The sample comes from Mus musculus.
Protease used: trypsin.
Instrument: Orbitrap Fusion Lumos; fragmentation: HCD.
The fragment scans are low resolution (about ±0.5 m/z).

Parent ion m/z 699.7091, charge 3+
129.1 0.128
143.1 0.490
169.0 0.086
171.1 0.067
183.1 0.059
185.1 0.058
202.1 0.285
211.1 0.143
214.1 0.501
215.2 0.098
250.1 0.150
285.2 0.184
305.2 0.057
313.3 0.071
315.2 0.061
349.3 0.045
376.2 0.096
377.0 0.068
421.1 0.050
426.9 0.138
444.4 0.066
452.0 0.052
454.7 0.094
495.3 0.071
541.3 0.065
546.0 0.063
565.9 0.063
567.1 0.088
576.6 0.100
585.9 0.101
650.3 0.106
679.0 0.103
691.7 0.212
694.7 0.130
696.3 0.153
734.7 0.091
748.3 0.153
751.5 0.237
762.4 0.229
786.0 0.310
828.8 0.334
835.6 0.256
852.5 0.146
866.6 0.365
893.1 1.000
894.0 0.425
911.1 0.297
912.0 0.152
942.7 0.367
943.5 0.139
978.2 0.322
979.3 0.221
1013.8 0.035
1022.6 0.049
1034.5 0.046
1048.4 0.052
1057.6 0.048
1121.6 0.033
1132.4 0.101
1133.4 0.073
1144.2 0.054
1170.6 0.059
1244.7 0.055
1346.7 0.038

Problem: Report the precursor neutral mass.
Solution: 2096.105 Da, i.e. (m/z − 1.00728) × 3.

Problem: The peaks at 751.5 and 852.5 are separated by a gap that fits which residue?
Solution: The difference is 101.0, which corresponds to threonine (T), residue mass 101.0.

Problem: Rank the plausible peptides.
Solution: AAAVDFTARNDITPLHVASK
Confidence: 0.99

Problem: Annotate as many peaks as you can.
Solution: 129.1 (y1-H2O), 143.1 (b2), 214.1 (b3), 305.2 (y3), 313.3 (b4), 376.2 (y7++), 426.9 (y8++), 541.3 (y5), 567.1 (b11++), 751.5 (y7), 762.4 (y14++), 835.6 (y15++), 852.5 (y8), 893.1 (y16++), 942.7 (y17++), 978.2 (y18++), 1013.8 (y19++), 1132.4 (b11), 1133.4 (b11 isotope), 1346.7 (b13)

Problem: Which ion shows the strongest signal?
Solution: Peak m/z 893.1 -> y16++: the last 16 residues (DFTARNDITPLHVASK), charge 2+.

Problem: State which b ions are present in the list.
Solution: b2, b3, b4, b11 and b13.

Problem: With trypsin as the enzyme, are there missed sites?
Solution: 1 missed: after R9.

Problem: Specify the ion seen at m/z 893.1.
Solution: m/z 893.1, ion y16++, the last 16 residues (DFTARNDITPLHVASK), charge 2+.